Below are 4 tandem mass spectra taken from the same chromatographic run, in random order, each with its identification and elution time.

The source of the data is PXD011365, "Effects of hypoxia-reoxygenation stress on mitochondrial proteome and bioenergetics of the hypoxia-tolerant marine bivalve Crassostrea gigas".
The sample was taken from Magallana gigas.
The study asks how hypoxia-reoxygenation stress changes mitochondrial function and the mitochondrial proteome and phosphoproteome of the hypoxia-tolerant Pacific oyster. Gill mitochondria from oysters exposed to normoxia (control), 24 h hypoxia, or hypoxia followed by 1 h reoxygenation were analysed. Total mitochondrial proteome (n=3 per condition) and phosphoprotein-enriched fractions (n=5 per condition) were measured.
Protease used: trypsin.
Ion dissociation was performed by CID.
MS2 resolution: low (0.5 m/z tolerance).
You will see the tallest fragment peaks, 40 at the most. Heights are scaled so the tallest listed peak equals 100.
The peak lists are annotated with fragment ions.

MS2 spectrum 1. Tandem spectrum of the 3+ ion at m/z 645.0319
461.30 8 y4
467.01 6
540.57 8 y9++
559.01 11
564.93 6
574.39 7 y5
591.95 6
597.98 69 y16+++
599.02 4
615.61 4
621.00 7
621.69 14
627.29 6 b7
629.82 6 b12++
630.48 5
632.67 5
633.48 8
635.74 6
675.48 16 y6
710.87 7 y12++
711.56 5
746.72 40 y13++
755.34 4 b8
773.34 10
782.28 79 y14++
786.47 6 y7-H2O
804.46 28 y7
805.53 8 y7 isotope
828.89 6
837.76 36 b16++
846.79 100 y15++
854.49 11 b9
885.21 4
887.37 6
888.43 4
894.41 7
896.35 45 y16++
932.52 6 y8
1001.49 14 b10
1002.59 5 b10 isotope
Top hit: AAVEAANKVFKETLSNIK (almost certain)
Recorded at 55.5 min

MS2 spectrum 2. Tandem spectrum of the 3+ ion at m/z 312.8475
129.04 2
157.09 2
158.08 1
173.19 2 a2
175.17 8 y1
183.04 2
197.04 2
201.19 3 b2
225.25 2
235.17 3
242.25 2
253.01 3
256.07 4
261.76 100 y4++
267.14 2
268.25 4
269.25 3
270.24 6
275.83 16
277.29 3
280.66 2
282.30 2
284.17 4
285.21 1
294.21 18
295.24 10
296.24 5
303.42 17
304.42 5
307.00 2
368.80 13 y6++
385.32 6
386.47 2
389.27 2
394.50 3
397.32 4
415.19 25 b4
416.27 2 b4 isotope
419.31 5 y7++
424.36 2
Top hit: VTVDPHLR (almost certain)
Recorded at 22.1 min

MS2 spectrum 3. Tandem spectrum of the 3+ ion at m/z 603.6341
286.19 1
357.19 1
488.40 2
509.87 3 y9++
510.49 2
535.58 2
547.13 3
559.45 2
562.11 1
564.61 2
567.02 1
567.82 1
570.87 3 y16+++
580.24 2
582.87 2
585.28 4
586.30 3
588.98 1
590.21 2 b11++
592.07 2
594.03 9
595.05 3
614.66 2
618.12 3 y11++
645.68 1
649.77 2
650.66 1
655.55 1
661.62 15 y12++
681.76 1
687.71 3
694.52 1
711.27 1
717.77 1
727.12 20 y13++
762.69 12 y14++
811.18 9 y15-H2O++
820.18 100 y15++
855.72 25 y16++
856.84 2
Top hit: VADAMSTDLKFAHTSSK (almost certain)
Recorded at 35.8 min

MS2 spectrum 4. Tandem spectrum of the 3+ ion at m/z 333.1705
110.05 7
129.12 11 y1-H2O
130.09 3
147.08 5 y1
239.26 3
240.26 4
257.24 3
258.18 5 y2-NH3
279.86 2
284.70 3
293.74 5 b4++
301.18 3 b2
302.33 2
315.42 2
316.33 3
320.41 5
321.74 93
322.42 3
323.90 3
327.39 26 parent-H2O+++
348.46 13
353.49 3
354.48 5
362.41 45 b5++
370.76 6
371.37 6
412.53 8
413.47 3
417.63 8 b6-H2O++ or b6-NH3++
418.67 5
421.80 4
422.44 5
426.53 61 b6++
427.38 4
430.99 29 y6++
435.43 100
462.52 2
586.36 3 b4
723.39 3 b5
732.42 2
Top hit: HYREHQK (almost certain)
Recorded at 6.0 min